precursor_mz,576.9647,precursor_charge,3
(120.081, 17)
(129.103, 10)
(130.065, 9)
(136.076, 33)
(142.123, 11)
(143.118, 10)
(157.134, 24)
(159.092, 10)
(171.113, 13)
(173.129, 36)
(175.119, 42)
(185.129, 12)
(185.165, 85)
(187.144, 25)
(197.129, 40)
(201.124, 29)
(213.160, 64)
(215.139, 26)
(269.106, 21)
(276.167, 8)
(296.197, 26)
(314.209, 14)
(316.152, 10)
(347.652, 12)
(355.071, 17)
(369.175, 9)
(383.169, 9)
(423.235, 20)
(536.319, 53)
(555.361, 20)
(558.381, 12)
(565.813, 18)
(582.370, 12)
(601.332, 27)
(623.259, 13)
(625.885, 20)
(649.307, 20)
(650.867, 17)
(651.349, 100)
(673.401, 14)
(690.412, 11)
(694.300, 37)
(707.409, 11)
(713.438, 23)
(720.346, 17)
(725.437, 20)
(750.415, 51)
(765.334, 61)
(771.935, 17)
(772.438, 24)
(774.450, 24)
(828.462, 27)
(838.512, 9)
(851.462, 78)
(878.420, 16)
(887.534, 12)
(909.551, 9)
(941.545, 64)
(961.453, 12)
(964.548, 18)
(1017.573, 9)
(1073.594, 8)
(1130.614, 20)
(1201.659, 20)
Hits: {"MHGPAEAALTVDLFTR": "secure, 99%"}
Modifications: none | Formula: C76H121N21O23S | Explained intensity: 38% | Cleavages seen: 11 of 15 | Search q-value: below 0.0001 | Measured neutral mass: 1727.872 Da | Residues whose order the peaks leave open: M1-H2, G3-E6
Assigned peaks: y5 651.349, y7 851.462, b8 765.334, y4 536.319, y6 750.415, y1 175.119, b7 694.300, b2 269.106, y3 423.235, y8 964.548, Imm-F 120.081, b9 878.420, b6 623.259, b7 2+ 347.652, b10-H2O 961.453, internal-TVD 316.152, y9-H2O 1017.573, internal-PAEA 369.175, b8 2+ 383.169, y2 276.167
Probable co-eluting peptide: ITVLVAGGELTDALARK (3+, m/z 576.34): b2 215.139, b3 314.209, y6 673.401, y7 774.450, y8 887.534, y10 1073.594, y11 1130.614, y12 1201.659

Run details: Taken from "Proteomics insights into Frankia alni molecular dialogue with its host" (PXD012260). Source species: Frankia alni ACN14a. Recorded for this sample: strain: ACN14a. The enzyme used for digestion was trypsin. What were the spectra measured on? Q Exactive.